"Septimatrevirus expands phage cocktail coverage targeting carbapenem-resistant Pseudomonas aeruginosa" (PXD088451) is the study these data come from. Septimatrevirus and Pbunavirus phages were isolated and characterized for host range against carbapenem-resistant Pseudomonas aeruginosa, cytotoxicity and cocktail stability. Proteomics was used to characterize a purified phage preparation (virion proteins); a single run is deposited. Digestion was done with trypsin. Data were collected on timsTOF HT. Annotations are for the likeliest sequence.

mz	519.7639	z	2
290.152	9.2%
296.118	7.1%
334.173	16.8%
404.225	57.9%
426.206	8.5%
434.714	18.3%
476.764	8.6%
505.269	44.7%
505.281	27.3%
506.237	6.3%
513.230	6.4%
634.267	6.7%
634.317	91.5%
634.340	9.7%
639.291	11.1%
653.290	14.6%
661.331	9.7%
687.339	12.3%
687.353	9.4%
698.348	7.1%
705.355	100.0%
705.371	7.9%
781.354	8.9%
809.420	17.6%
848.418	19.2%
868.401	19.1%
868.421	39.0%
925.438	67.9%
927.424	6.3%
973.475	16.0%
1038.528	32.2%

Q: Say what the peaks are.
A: 334.173 [b3]; 404.225 [y4]; 426.206 [y8-NH3 2+]; 434.714 [y8 2+]; 505.269 [y5]; 634.317 [y6]; 687.339 [y7-H2O]; 705.355 [y7]; 868.421 [y8]; 925.438 [y9]; 1038.528 [precursor]

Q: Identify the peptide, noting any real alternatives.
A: {"LGYAETGTAR": "confident, 99%"}

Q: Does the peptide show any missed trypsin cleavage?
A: No missed sites.